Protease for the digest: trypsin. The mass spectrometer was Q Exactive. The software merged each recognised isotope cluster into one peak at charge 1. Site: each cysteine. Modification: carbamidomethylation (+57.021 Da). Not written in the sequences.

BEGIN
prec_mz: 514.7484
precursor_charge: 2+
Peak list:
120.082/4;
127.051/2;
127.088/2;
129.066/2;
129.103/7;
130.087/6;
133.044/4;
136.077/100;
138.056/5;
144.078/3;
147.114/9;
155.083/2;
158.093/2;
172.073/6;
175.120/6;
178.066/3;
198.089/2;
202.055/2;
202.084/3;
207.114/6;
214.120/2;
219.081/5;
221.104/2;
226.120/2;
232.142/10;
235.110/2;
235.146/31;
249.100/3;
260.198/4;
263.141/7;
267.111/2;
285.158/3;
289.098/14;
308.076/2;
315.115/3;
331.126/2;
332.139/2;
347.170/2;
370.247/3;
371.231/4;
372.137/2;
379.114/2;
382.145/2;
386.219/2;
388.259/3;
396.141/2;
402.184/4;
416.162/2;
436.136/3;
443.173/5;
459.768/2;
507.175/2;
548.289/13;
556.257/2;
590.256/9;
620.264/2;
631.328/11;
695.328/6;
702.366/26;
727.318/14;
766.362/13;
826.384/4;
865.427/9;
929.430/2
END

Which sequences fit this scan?
VYAM(ox)CQIK (0.99)

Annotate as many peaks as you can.
129.10 -> y1-H2O, 130.09 -> y1-NH3, 133.04 -> immonium C(cam), 136.08 -> immonium Y, 147.11 -> y1, 207.11 -> internal YA-CO, 219.08 -> internal AM(ox), 235.11 -> internal YA, 235.15 -> a2, 260.20 -> y2, 263.14 -> b2, 289.10 -> internal CQ, 308.08 -> internal M(ox)C, 370.25 -> y3-H2O, 371.23 -> y3-NH3, 379.11 -> internal AM(ox)C, 382.15 -> internal YAM(ox), 388.26 -> y3, 402.18 -> internal CQI, 436.14 -> internal M(ox)CQ, 507.18 -> internal AM(ox)CQ, 548.29 -> y4, 631.33 -> y5-CH4SO, 695.33 -> y5, 702.37 -> y6-CH4SO, 766.36 -> y6, 865.43 -> y7-CH4SO, 929.43 -> y7

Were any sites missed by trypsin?
The peptide contains none.

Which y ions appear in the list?
y1, y2, y3, y4, y5, y6 and y7.